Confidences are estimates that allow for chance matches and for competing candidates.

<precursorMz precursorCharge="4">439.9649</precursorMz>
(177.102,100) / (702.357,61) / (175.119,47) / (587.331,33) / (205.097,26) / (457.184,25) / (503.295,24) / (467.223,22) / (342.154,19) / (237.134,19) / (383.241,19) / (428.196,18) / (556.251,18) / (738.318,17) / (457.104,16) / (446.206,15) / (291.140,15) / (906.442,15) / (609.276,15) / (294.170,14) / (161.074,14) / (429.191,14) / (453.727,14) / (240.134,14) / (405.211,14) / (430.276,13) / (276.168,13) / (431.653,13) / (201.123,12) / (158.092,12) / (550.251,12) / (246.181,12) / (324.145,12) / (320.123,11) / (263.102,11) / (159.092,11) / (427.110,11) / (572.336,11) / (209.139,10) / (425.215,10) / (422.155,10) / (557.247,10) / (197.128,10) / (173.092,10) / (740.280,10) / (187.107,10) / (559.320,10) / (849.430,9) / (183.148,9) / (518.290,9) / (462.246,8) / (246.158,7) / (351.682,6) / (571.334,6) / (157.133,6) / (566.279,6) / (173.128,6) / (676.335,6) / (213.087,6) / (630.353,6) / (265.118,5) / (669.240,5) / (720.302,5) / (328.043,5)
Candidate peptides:
- GMKEYELGFDGFHVK: 0.99
Mods: none
Monoisotopic mass: 1755.8290 Da
Share of listed intensity explained: 38%
Bond coverage: 9 of 14
From protein: Isobutyryl-CoA dehydrogenase (SPO0693, Q5LVK7)
Species: Ruegeria pomeroyi
Interpreted peaks: a(2) = 161.07, y(2) = 246.18, y(5)++ = 294.17, int(GFD) = 320.12, int(GFH) = 342.15, y(6)++ = 351.68, y(3) = 383.24, int(EYE) = 422.16, y(7)++ = 425.22, b(4)-H2O = 428.20, b(4) = 446.21, y(8)++ = 453.73, int(DGFH) = 457.18, int(KEYE) = 550.25, y(10)-NH3++ = 566.28, y(5) = 587.33, b(5) = 609.28, y(6) = 702.36, b(6)-H2O = 720.30, b(6) = 738.32, y(7) = 849.43, y(8) = 906.44
Looks chimeric with: GFRPLIAEALAR [z=3] - y(1) = 175.12, b(2) = 205.10, y(2) = 246.16, y(4) = 430.28, y(5) = 559.32, b(5) = 571.33, y(6) = 630.35

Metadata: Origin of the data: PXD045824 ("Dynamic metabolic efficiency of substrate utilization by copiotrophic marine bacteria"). Organisms in this study: Alteromonas macleodii and Ruegeria pomeroyi DSS-3. Experimental condition: strain: DSS-3; material: cells; medium: glucose + acetate. Proteins were subjected to digestion with trypsin. The experiment used Orbitrap Fusion as its mass spectrometer.